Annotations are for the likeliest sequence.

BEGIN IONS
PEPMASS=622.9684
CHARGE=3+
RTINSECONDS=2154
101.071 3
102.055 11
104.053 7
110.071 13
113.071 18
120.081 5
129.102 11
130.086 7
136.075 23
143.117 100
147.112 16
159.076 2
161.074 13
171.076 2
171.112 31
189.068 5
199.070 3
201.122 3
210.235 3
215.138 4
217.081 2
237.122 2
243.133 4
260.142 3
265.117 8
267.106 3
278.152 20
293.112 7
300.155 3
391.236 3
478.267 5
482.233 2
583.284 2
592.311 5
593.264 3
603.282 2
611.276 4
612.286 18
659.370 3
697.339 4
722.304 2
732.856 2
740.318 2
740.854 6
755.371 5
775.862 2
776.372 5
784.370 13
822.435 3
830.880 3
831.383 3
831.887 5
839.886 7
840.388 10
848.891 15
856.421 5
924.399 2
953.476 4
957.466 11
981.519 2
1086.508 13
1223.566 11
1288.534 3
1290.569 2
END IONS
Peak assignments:
147.112 → y1
278.152 → y2
391.236 → y3
478.267 → y4
592.311 → y5
755.371 → y6
856.421 → y7
957.466 → y8
1086.508 → y9
1223.566 → y10
612.286 → y10 2+
697.339 → y12 2+
740.854 → y13 2+
784.370 → y14 2+
848.891 → y15 2+
171.112 → b2
300.155 → b3
129.102 → y1-H2O
130.086 → y1-NH3
260.142 → y2-H2O
603.282 → y10-H2O 2+
775.862 → y14-NH3 2+
839.886 → y15-H2O 2+
143.117 → a2
199.070 → internal-ES-H2O
201.122 → internal-SI
215.138 → internal-LE-CO
217.081 → internal-ES
237.122 → internal-TY-CO
243.133 → internal-LE
265.117 → internal-TY
267.106 → internal-HE
102.055 → Imm-E
104.053 → Imm-M
110.071 → Imm-H
136.075 → Imm-Y
840.388 → y15-H2O 2+ iso1
Matches:
#1 GLESSGIHETTYNSIMK (99%)
Calculated mass: 1865.8829 Da | Precursor mass error: +0.2 ppm | Share of listed intensity explained: 79% | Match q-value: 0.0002 | Protein: Actin, cytoplasmic 1-like (LOC116295044, A0A6P8I139) | Neutral mass: 1865.883 Da | Peptide ends: one end was not made by the enzyme

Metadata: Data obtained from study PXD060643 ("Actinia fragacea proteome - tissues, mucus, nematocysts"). The specimen is from Actinia fragacea. Sample conditions: extract: SDT buffer protein extract, trypsin digest. Protein digestion was performed with trypsin. Instrument: Q Exactive HF.